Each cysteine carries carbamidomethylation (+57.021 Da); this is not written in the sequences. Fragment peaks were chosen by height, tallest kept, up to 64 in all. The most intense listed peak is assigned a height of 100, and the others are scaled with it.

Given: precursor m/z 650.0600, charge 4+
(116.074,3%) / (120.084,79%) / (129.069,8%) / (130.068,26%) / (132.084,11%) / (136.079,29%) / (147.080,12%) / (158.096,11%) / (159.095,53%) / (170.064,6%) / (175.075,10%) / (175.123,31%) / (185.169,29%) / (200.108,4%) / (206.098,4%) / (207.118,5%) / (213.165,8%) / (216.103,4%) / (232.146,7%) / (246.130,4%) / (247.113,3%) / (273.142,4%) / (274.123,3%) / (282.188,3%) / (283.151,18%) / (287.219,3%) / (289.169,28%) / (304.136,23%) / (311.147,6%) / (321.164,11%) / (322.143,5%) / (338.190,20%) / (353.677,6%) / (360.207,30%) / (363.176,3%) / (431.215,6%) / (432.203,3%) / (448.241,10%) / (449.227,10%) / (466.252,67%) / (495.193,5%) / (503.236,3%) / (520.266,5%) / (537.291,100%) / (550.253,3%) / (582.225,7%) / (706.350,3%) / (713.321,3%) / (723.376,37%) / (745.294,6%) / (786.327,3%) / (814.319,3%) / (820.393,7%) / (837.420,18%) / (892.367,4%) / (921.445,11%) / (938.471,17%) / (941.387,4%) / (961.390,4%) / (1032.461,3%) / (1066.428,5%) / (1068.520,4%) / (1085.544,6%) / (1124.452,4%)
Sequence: NLQLGSAYQLTCYFTNWAQYR (confidence 0.45)
Neutral mass: 2596.211 Da
Ion assignments: no assignments

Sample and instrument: Organism of origin: Homo sapiens. The peptide ions were fragmented by HCD.